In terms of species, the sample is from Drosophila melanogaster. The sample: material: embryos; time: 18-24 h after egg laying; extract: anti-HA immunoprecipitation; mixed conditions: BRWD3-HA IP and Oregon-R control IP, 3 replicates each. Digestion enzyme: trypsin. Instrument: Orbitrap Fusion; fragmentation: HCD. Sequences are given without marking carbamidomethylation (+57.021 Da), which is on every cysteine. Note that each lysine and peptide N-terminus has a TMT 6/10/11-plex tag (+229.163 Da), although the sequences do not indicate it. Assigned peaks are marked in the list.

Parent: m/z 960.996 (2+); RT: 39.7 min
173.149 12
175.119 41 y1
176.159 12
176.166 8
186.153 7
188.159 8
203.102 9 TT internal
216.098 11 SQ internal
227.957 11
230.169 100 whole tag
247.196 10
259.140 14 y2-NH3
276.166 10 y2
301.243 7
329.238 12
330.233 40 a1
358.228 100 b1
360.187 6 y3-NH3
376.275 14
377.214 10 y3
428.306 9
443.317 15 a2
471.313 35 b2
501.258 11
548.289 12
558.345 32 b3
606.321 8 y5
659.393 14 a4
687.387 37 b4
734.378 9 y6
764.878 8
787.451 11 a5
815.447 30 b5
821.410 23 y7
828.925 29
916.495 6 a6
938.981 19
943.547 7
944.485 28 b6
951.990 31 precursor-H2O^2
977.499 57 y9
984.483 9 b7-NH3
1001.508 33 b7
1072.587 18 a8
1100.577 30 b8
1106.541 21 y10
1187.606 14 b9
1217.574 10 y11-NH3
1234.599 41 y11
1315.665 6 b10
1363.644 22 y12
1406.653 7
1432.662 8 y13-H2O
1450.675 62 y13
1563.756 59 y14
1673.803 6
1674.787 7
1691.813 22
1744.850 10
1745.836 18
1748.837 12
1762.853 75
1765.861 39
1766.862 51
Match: QLSEQEGVSQQTTTR
Estimated confidence: very high
PTMs: only the fixed ones; Chemical formula: C75[13C]4H134N23[15N]O31; Calculated mass: 1919.9751 Da; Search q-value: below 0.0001; Measured neutral mass: 1919.977 Da; Order not shown by the fragments: Q11-T12